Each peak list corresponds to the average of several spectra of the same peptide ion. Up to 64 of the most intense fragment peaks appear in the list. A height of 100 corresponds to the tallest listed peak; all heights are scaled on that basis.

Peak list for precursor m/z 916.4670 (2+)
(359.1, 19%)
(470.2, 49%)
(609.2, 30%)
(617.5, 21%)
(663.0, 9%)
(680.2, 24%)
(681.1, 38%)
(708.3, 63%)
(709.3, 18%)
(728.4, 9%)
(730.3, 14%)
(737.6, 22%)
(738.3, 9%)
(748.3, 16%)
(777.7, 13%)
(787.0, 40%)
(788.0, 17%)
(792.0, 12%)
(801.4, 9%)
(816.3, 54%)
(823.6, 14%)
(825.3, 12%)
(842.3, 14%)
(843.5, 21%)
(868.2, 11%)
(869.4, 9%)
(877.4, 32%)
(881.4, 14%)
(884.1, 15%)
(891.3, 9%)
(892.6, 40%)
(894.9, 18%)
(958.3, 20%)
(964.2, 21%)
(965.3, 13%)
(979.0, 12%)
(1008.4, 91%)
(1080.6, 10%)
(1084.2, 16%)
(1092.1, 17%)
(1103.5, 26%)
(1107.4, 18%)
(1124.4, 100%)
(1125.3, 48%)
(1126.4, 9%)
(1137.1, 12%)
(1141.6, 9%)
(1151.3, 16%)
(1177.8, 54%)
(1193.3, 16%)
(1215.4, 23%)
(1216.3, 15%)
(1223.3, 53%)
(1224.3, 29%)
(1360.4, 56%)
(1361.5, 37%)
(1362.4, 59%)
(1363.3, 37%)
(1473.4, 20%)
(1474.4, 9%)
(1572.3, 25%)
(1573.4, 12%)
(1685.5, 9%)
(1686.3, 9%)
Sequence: MQVLHVC[+57.0215]SEMFPLLK, 99%
Modified residues: carbamidomethylation on C7 | Theoretical neutral mass: 1830.9195 Da | From protein: Glycogen synthase (glgA, P0A6U8) | Species: Escherichia coli | Order not shown by the fragments: M1-V3, P12-L14
Fragment ions: 1124.4 y9 | 708.3 b6 | 1362.4 b11 | 1360.4 y11 | 1223.3 y10 | 470.2 y4 | 1125.3 y9 iso1 | 787.0 y13++ or b13++ | 681.1 y11++ | 1363.3 b11 iso1 | 1361.5 y11 iso1 | 877.4 y7 | 609.2 b5 | 1224.3 y10 iso1 | 680.2 a6 | 1215.4 b10 | 737.6 y12++ | 964.2 y8 | 617.5 y5 | 843.5 b14++ | 1473.4 y12 | 359.1 b3 | 1107.4 y9-NH3 | 709.3 b6 iso1 | 1084.2 b9 | 748.3 y6 | 1216.3 b10 iso1 | 730.3 y6-H2O or b12++ | 965.3 y8 iso1 | 868.2 b7 | 1686.3 b14 iso1 | 1474.4 y12 iso1 | 1685.5 b14

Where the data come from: Species sampled: Escherichia coli. The fragments were produced by CID. The fragment scans are low resolution (about ±0.5 m/z).